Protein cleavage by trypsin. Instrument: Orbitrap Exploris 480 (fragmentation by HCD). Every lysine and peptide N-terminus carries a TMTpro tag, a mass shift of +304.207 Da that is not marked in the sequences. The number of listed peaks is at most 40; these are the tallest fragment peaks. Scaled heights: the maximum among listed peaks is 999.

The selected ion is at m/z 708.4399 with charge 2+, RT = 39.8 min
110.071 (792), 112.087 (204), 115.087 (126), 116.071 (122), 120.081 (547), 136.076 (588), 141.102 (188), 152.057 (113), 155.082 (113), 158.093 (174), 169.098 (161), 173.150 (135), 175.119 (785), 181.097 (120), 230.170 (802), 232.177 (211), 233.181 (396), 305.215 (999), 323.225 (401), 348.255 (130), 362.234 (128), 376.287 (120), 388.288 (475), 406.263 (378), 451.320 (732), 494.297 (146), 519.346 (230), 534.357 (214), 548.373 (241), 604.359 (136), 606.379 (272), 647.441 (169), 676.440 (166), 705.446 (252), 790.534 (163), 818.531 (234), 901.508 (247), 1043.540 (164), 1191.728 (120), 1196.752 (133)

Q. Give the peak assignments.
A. y1 +K 451.320; b1 +T 406.263; b2 +I 519.346; b3 +S 606.379; b4 +V 705.446; b5 +I 818.531; y2-CH4SO 534.357; y3-CH4SO 647.441; a5 790.534; prec-CH4SO²⁺ 676.440; cleaved tag 305.215

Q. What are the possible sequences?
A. TISVIM[+15.9949]K
P(correct): 99%